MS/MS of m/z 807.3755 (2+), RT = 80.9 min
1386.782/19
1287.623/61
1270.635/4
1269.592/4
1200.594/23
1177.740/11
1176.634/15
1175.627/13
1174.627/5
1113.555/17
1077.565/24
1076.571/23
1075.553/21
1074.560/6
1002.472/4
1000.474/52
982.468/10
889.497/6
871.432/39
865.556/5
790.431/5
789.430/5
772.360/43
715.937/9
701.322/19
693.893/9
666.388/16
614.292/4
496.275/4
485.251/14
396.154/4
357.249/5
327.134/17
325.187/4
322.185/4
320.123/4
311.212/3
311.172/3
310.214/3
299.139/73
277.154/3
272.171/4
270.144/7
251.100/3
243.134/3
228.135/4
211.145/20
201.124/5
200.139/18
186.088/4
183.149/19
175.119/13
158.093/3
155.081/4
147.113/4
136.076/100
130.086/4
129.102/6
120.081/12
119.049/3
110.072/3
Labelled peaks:
mz,ion
175.119,y1 +R
322.185,y2 +F
485.251,y3 +Y
701.322,y5 +SE
772.360,y6 +A
871.432,y7 +V
1113.555,y9 +LE
1200.594,y10 +S
1287.623,y11 +S
327.134,b2 +YY
614.292,b5 +SSL
1000.474,b9
158.093,y1-NH3
1269.592,y11-H2O
396.154,b3-H2O
982.468,b9-H2O
299.139,a2
201.124,int(SL)
243.134,int(LE)
120.081,immonium F
136.076,immonium Y
Leading candidate: YYSSLEVASEYFR
Estimated probability: 0.99
Lower-ranked matches: none
PTMs: none
Formula: C75H104N16O24
Theoretical neutral mass: 1612.7409 Da
Error: -2.8 ppm
Bonds covered: 11 of 12
Protein: Imidazole glycerol phosphate synthase hisHF (LOC101268295, A0A3Q7IC89)
Protein's organism: Solanum lycopersicum
Measured neutral mass: 1612.736 Da

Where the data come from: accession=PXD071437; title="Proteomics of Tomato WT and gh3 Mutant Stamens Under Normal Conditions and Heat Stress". Species sampled: Solanum lycopersicum. Conditions of this sample: strain: Micro-Tom; material: stamens from 10 mm floral buds. Protein digestion was performed with trypsin. Which instrument? Q Exactive.